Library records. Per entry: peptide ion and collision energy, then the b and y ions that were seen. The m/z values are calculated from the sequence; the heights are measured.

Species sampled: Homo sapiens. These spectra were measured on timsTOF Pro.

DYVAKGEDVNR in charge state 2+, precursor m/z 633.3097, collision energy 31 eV
279.10/42.0 <b(2)>
289.16/24.1 <y(2)>
378.17/20.5 <b(3)>
388.23/55.4 <y(3)>
449.20/50.0 <b(4)>
503.26/49.1 <y(4)>
632.30/8.9 <y(5)>
634.32/66.1 <b(6)>
689.32/61.6 <y(6)>
817.42/82.1 <y(7)>
888.45/100.0 <y(8)>
977.46/8.0 <b(9)>
987.52/23.2 <y(9)>

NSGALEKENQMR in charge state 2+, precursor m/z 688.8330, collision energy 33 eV
443.22/17.2 <b(5)>
548.26/65.6 <y(4)>
572.27/100.0 <b(6)>
677.30/92.2 <y(5)>
805.40/92.2 <y(6)>
934.44/32.8 <y(7)>
1047.53/96.9 <y(8)>
1071.51/43.8 <b(10)>
1175.58/68.8 <y(10)>

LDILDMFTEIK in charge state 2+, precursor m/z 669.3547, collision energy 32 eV
229.12/79.6 <b(2)>
342.20/61.2 <b(3)>
389.24/22.3 <y(3)>
455.29/41.7 <b(4)>
490.29/48.5 <y(4)>
570.31/27.2 <b(5)>
637.36/100.0 <y(5)>
768.40/35.9 <y(6)>
848.42/22.3 <b(7)>
883.42/45.6 <y(7)>
996.51/70.8 <y(8)>
1109.59/73.8 <y(9)>
1224.62/43.7 <y(10)>

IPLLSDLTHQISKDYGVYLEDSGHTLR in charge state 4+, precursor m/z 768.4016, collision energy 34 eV
263.66/100.0 <y(4)^2>
324.23/82.1 <b(3)>
335.69/33.3 <y(6)^2>
389.25/89.3 <y(3)>
437.31/57.1 <b(4)>
457.72/82.1 <y(8)^2>
495.78/59.5 <b(9)^2>
526.31/23.8 <y(4)>
559.81/78.6 <b(10)^2>
583.33/22.6 <y(5)>
595.79/60.7 <y(10)^2>
639.37/39.3 <b(6)>
670.36/76.2 <y(6)>
785.39/56.0 <y(7)>
914.43/25.0 <y(8)>
920.45/38.1 <y(16)^2>
1027.52/23.8 <y(9)>
1118.62/10.7 <b(10)>
1190.58/48.8 <y(10)>
1216.61/34.5 <y(21)^2>
1448.74/33.3 <b(26)^2>

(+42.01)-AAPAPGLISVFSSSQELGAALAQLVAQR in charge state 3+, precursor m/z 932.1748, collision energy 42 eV
282.14/54.2 <b(3)>
303.18/38.8 <y(2)>
353.18/38.8 <b(4)>
374.21/100.0 <y(3)>
449.78/14.3 <y(8)^2>
450.23/15.3 <b(5)>
473.28/83.4 <y(4)>
485.30/15.6 <y(9)^2>
507.26/27.1 <b(6)>
520.81/19.4 <y(10)^2>
549.32/37.9 <y(11)^2>
586.37/55.1 <y(5)>
605.87/3.2 <y(12)^2>
620.34/20.1 <b(7)>
670.39/14.0 <y(13)^2>
714.43/65.9 <y(6)>
733.42/26.4 <b(8)>
734.42/12.7 <y(14)^2>
777.93/10.5 <y(15)^2>
785.46/98.1 <y(7)>
820.46/8.0 <b(9)>
821.45/33.1 <y(16)^2>
864.97/9.9 <y(17)^2>
898.55/38.5 <y(8)>
938.50/3.2 <y(18)^2>
969.58/56.1 <y(9)>
1031.55/15.9 <y(20)^2>
1040.62/18.2 <y(10)>
1066.59/9.9 <b(11)>
1088.09/12.7 <y(21)^2>
1097.64/82.5 <y(11)>
1144.63/3.2 <y(22)^2>
1153.63/8.0 <b(12)>
1173.14/6.1 <y(23)^2>
1210.73/18.2 <y(12)>
1221.67/53.8 <y(24)^2>
1257.19/10.2 <y(25)^2>
1305.72/14.0 <y(26)^2>
1327.69/7.0 <b(14)>
1339.77/13.7 <y(13)>
1467.83/18.2 <y(14)>
1554.86/8.0 <y(15)>
1641.89/17.2 <y(16)>